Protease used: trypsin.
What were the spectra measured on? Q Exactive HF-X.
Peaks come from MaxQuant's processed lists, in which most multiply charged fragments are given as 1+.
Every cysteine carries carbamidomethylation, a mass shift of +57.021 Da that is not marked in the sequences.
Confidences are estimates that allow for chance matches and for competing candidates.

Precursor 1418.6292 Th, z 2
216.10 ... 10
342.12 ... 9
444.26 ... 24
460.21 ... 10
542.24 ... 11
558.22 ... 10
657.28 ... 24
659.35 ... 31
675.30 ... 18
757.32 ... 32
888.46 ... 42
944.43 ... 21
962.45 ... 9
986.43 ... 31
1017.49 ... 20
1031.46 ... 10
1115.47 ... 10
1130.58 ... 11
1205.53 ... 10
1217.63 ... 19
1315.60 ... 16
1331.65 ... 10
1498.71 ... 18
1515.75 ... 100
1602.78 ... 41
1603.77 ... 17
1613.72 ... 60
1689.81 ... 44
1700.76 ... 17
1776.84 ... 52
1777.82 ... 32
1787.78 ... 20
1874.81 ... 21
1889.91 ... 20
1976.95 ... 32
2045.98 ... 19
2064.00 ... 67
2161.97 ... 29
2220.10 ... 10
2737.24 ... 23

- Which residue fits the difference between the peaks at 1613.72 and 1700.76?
  The gap is 87.04, which matches serine (S), residue mass 87.03.

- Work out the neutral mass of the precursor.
  It is 2835.244 Da, since (m/z − 1.00728) × 2 gives that value.

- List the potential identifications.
  1. SQSSEGVSSLSSSPSNSLETQSQSLS[Phospho]R	highly likely
2. SQSSEGVSSLSSSPSNSLETQSQS[Phospho]LSR	less likely
Too few site-determining ions to place the modification firmly.

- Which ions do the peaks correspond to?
  342.12 is y2; 542.24 is y4; 757.32 is y6; 986.43 is y8; 1115.47 is y9; 1315.60 is y11; 1613.72 is y14; 1700.76 is y15; 1787.78 is y16; 1874.81 is y17; 2161.97 is y20; 216.10 is b2; 675.30 is b7; 962.45 is b10; 444.26 is y4-H3PO4; 659.35 is y6-H3PO4; 888.46 is y8-H3PO4; 1017.49 is y9-H3PO4; 1130.58 is y10-H3PO4; 1217.63 is y11-H3PO4; 1331.65 is y12-H3PO4; 1515.75 is y14-H3PO4; 1602.78 is y15-H3PO4; 1689.81 is y16-H3PO4; 1776.84 is y17-H3PO4; 1889.91 is y18-H3PO4; 1976.95 is y19-H3PO4; 2064.00 is y20-H3PO4; 2220.10 is y22-H3PO4; 558.22 is b6-H2O; 657.28 is b7-H2O; 944.43 is b10-H2O; 1031.46 is b11-H2O; 1205.53 is b13-H2O

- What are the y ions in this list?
  y2, y4, y6, y8, y9, y11, y14, y15, y16, y17 and y20.

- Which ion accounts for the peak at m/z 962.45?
  m/z 962.45 is b10: the first 10 residues (SQSSEGVSSL), charge 1+.